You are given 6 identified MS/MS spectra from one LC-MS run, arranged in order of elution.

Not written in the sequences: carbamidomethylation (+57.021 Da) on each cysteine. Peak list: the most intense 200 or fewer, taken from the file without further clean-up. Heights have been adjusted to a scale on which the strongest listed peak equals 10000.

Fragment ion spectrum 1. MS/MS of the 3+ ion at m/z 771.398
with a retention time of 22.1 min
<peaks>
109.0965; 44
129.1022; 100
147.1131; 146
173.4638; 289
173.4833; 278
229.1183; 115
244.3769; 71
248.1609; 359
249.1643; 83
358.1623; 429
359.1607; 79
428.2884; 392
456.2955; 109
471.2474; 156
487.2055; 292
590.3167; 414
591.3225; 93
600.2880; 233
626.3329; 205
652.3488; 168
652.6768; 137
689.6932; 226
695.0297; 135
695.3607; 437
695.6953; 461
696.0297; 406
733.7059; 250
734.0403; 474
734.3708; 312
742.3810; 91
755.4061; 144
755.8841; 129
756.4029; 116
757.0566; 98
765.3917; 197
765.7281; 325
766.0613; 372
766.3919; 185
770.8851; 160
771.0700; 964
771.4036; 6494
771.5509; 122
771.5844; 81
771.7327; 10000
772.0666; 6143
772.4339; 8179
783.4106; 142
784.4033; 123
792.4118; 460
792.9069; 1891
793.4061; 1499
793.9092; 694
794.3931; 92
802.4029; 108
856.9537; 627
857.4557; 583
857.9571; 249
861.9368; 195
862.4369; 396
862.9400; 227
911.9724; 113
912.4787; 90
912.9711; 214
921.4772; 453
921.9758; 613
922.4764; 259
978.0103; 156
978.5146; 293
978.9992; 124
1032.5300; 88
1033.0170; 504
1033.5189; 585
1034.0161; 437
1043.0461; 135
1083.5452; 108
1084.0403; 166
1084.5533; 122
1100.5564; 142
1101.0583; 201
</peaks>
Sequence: IDELEKPQTAQTRPN(deam)VNETK [85%]
Share of listed intensity explained: 74%
From protein: Poly(A) binding protein Nab2 (nab2, B6K495)
Species: Schizosaccharomyces japonicus
Observed mass: 2311.172 Da
Order not fixed by the main ion series: P7-R13, P14-N15, V16-E18
Peak annotations:
129.1022 y_1-H2O
147.1131 y_1
229.1183 b_2
248.1609 y_2
249.1643 y_2 M+1
358.1623 b_3
471.2474 b_4
487.2055 internal DELE
590.3167 y_5
591.3225 y_5 M+1
600.2880 b_5
652.3488 y_17³⁺
695.3607 y_18³⁺
695.6953 y_18³⁺ M+1
696.0297 y_18³⁺ M+2
733.7059 y_19³⁺
734.0403 y_19³⁺ M+1
734.3708 y_19³⁺ M+2
765.3917 precursor-H2O³⁺
765.7281 precursor-NH3³⁺
766.0613 precursor-NH3³⁺ M+1
766.3919 precursor-NH3³⁺ M+2
771.4036 precursor³⁺
771.7327 precursor³⁺ M+1
772.0666 precursor³⁺ M+2
784.4033 y_14-NH3²⁺
792.9069 y_14²⁺
793.4061 y_14²⁺ M+1
793.9092 y_14²⁺ M+2
802.4029 y_7
856.9537 y_15²⁺
857.4557 y_15²⁺ M+1
857.9571 y_15²⁺ M+2
861.9368 b_15²⁺
862.4369 b_15²⁺ M+1
862.9400 b_15²⁺ M+2
912.9711 y_16-NH3²⁺
921.4772 y_16²⁺
921.9758 y_16²⁺ M+1
922.4764 y_16²⁺ M+2
978.0103 y_17²⁺
978.5146 y_17²⁺ M+1
1033.0170 b_18²⁺
1033.5189 b_18²⁺ M+1
1034.0161 b_18²⁺ M+2
1083.5452 b_19²⁺
1084.0403 b_19²⁺ M+1

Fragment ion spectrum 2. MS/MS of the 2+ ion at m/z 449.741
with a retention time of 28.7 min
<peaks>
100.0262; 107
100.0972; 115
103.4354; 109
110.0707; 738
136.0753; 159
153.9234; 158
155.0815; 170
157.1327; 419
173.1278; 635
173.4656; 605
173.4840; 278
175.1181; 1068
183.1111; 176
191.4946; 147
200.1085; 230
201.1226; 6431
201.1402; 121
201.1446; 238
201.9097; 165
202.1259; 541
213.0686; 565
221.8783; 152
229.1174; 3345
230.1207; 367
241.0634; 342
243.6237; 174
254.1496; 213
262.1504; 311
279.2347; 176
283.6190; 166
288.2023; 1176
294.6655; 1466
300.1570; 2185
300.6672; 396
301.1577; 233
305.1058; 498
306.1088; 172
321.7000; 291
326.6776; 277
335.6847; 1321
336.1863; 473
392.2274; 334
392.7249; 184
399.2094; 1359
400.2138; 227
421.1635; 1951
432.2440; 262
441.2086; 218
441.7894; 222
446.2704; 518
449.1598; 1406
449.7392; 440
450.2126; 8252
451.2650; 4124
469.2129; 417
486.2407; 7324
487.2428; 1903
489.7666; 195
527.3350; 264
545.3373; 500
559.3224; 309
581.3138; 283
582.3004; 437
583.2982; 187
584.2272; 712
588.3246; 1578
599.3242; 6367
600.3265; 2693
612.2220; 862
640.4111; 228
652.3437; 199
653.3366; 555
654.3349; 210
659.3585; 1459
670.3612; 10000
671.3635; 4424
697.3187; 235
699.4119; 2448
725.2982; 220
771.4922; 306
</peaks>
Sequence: DLALSHSR [99%]
Share of listed intensity explained: 60%
From protein: Acetyl-CoA/biotin carboxylase (cut6, B6K3W9)
Species: Schizosaccharomyces japonicus
Observed mass: 897.467 Da
Order not fixed by the main ion series: none
Peak annotations:
110.0707 H immonium
175.1181 y_1
201.1226 a_2
229.1174 b_2
230.1207 b_2 M+1
243.6237 y_4²⁺
262.1504 y_2
300.1570 b_3
301.1577 b_3 M+1
326.6776 y_6-H2O²⁺
335.6847 y_6²⁺
336.1863 y_6²⁺ M+1
392.2274 y_7²⁺
399.2094 y_3
400.2138 y_3 M+1
449.7392 precursor²⁺
469.2129 y_4-NH3
486.2407 y_4
487.2428 y_4 M+1
581.3138 y_5-H2O
582.3004 y_5-NH3
583.2982 y_5-NH3 M+1
599.3242 y_5
600.3265 y_5 M+1
653.3366 y_6-NH3
654.3349 y_6-NH3 M+1
670.3612 y_6
671.3635 y_6 M+1

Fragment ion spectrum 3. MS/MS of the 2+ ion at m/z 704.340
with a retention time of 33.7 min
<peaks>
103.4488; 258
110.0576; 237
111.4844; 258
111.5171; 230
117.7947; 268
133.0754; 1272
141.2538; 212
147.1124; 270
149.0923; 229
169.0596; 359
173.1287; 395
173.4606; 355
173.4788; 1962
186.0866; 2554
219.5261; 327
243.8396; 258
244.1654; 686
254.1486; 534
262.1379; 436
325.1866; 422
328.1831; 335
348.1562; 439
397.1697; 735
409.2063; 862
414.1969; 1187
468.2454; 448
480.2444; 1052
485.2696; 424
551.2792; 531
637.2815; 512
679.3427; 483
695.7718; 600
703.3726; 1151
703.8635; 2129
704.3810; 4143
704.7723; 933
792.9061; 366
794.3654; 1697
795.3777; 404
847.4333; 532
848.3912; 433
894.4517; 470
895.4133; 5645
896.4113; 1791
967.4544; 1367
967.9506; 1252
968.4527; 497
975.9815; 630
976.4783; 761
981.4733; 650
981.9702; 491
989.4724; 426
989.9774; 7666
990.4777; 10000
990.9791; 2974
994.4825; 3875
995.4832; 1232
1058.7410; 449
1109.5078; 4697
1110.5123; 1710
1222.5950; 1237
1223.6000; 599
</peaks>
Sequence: ANLDVTN(deam)QAAFDK [95%]
Share of listed intensity explained: 39%
Observed mass: 1406.665 Da
Order not fixed by the main ion series: A1-N2
Peak annotations:
147.1124 y_1
169.0596 b_2-NH3
186.0866 b_2
262.1379 y_2
328.1831 internal LDV
397.1697 b_4-NH3
409.2063 y_3
414.1969 b_4
480.2444 y_4
551.2792 y_5
679.3427 y_6
794.3654 y_7
895.4133 y_8
896.4113 y_8 M+1
994.4825 y_9
995.4832 y_9 M+1
1109.5078 y_10
1110.5123 y_10 M+1
1222.5950 y_11
1223.6000 y_11 M+1

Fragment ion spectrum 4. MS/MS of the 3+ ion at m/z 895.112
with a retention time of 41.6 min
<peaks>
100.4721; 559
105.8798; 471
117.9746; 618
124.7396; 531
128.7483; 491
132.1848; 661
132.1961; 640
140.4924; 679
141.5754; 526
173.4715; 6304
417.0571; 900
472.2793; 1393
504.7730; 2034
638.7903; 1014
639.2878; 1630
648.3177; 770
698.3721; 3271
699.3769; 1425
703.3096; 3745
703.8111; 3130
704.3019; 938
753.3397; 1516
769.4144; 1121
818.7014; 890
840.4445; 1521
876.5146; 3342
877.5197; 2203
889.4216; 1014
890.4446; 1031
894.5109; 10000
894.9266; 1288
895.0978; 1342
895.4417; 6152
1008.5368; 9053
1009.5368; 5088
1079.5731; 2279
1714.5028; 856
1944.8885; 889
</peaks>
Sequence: FLREDVEEEEEVVAPAAAPEPEVK with an M+1 precursor [90%]
Share of listed intensity explained: 45%
From protein: Ubiquitin protease cofactor (nxt3, B6K0U8)
Species: Schizosaccharomyces japonicus
Observed mass: 2682.314 Da (M+1 peak)
Order not fixed by the main ion series: F1-E10, P15-A16, P19-E20, P21-K24
Peak annotations:
472.2793 y_4
504.7730 y_10²⁺
638.7903 b_10²⁺
639.2878 b_10²⁺ M+1
698.3721 y_6
699.3769 y_6 M+1
703.3096 b_11²⁺
703.8111 b_11²⁺ M+1
769.4144 y_7
840.4445 y_8
1008.5368 y_10
1009.5368 y_10 M+1
1079.5731 y_11

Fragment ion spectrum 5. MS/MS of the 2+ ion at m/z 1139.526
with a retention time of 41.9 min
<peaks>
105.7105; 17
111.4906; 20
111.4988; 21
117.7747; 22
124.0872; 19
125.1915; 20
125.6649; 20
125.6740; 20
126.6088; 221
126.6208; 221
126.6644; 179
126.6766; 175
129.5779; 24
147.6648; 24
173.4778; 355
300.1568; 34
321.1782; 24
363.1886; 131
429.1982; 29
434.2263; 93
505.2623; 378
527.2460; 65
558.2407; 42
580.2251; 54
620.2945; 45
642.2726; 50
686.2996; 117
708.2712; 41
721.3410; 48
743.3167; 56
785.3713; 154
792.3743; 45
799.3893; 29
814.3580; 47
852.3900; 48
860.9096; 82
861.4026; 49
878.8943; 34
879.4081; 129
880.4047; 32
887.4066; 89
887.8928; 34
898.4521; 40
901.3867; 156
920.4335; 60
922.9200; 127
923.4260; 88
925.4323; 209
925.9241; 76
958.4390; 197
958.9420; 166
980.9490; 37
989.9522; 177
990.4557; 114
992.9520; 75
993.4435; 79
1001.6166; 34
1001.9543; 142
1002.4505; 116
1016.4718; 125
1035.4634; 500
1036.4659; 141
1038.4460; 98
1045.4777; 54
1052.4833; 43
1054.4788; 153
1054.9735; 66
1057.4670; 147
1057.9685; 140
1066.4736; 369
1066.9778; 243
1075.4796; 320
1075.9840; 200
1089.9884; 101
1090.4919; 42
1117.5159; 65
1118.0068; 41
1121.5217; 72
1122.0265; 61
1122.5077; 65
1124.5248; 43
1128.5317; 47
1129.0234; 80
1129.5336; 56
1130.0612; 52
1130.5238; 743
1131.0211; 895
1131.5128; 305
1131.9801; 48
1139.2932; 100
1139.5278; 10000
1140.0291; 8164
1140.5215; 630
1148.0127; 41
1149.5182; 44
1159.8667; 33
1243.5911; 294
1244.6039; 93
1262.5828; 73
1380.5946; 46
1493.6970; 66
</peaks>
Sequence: VAEEEQVLDNLHSATDAASEK with a sodium ion in place of a proton (+21.982 Da); the site is not settled [90%]
From protein: Reticulon-like protein (rtn1, B6JZ25)
Species: Schizosaccharomyces japonicus
Observed mass: 2277.037 Da
Peak annotations:
300.1568 b_3
363.1886 y_3
429.1982 b_4
434.2263 y_4
505.2623 y_5
558.2407 b_5
620.2945 y_6
686.2996 b_6
721.3410 y_7
785.3713 b_7
792.3743 y_8
852.3900 y_16-NH3²⁺
860.9096 y_16²⁺
878.8943 b_16-NH3²⁺
879.4081 y_9
880.4047 y_9 M+1
887.4066 b_16²⁺
898.4521 b_8
922.9200 b_17²⁺
923.4260 b_17²⁺ M+1
925.4323 y_17²⁺
958.4390 b_18²⁺
958.9420 b_18²⁺ M+1
980.9490 y_18-H2O²⁺
989.9522 y_18²⁺
990.4557 y_18²⁺ M+1
992.9520 b_19-H2O²⁺
1001.9543 b_19²⁺
1002.4505 b_19²⁺ M+1
1016.4718 y_10
1035.4634 b_9
1036.4659 b_9 M+1
1045.4777 y_19-H2O²⁺
1054.4788 y_19²⁺
1054.9735 y_19²⁺ M+1
1057.4670 b_20-H2O²⁺
1057.9685 b_20-H2O²⁺ M+1
1066.4736 b_20²⁺
1066.9778 b_20²⁺ M+1
1089.9884 y_20²⁺
1090.4919 y_20²⁺ M+1
1130.5238 precursor-H2O²⁺
1131.0211 precursor-H2O²⁺ M+1
1131.5128 precursor-H2O²⁺ M+2
1139.5278 precursor²⁺
1140.0291 precursor²⁺ M+1
1140.5215 precursor²⁺ M+2
1149.5182 b_10
1243.5911 y_12
1244.6039 y_12 M+1
1262.5828 b_11
1380.5946 y_13
1493.6970 y_14

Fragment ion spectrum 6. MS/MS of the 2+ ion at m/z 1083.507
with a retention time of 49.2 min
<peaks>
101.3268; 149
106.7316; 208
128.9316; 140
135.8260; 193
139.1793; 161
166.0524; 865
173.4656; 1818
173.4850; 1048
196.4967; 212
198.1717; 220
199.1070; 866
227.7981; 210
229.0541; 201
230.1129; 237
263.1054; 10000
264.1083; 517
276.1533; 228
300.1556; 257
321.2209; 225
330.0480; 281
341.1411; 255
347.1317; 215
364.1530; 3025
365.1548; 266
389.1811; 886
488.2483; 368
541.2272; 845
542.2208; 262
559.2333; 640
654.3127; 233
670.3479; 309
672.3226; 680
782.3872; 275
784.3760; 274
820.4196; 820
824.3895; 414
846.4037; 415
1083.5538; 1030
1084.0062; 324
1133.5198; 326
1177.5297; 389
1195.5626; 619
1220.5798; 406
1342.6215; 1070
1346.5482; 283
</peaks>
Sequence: EETQALVDATHFPTYVTPM(ox) [90%]
Share of listed intensity explained: 64%
From protein: Pyruvate decarboxylase (SJAG_04842, B6K7W8)
Species: Schizosaccharomyces japonicus
Observed mass: 2164.999 Da
Order not fixed by the main ion series: E1-A5, V7-H11, P13-V16
Peak annotations:
166.0524 y_1
199.1070 y_2-CH4SO
230.1129 internal TQ
263.1054 y_2
264.1083 y_2 M+1
300.1556 y_3-CH4SO
364.1530 y_3
365.1548 y_3 M+1
541.2272 b_5-H2O
559.2333 b_5
654.3127 b_6-H2O
672.3226 b_6
824.3895 y_7
1177.5297 b_11-H2O
1195.5626 b_11
1342.6215 b_12

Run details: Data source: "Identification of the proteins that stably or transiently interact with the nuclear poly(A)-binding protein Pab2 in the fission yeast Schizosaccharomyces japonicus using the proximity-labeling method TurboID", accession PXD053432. This sample is of Schizosaccharomyces japonicus origin. The study asks which proteins stably or transiently associate with the nuclear poly(A)-binding protein Pab2 in fission yeast Schizosaccharomyces japonicus, as part of work on Pab2's role in centromeric heterochromatin. Biotinylated proteins from a strain expressing Pab2-TurboID were compared with those from the untagged parental strain. Conditions of this sample: material: vegetative cells; genotype: Pab2-TurboID fusion; treatment: bait: Pab2-TurboID proximity labeling; extract: streptavidin enrichment of biotinylated proteins. Digestion of the proteins employed trypsin. Mass spectrometer Orbitrap Fusion, fragmentation HCD.